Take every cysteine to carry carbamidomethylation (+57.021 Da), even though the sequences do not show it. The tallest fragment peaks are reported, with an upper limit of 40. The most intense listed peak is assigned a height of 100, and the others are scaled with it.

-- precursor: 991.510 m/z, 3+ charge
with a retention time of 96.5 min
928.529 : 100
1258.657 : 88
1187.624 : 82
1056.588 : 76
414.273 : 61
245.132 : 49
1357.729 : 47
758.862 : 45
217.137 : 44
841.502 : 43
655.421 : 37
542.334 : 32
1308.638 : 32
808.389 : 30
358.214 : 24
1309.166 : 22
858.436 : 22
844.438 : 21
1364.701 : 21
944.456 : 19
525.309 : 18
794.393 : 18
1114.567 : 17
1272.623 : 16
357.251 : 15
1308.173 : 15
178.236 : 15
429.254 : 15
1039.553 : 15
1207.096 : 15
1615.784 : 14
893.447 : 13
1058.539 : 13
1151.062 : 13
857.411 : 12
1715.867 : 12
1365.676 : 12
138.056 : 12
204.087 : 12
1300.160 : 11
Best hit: MLLADQGQSWKEEVVAMQSWLQGPLK [firm, 99%]
Mods: none
Formula: C133H210N34O39S2
Calculated monoisotopic mass: 2971.4936 Da
Share of listed intensity explained: 84%
Bond coverage: 16 of 25
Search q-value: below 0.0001
Neutral mass: 2971.508 Da
Order not shown by the fragments: M1-L2, D5-Q8, W10-E13, P24-K26
Assignments:
- 928.529: y8
- 1258.657: y11
- 1187.624: y10
- 1056.588: y9
- 414.273: y4
- 245.132: b2
- 1357.729: y12
- 758.862: b13 2+
- 217.137: a2
- 841.502: y7
- 655.421: y6
- 542.334: y5
- 1308.638: b23 2+
- 808.389: b14 2+
- 358.214: b3
- 1364.701: y24 2+
- 944.456: b9
- 525.309: y5-NH3
- 1272.623: y22 2+
- 357.251: y3
- 1308.173: y23 2+
- 429.254: b4
- 1039.553: y9-NH3
- 1207.096: b21-H2O 2+
- 1615.784: b14
- 893.447: b16 2+
- 1058.539: y18 2+
- 857.411: b8

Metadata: The protease used was trypsin. The measurements used Orbitrap Fusion Lumos as the mass spectrometer and HCD for fragmentation.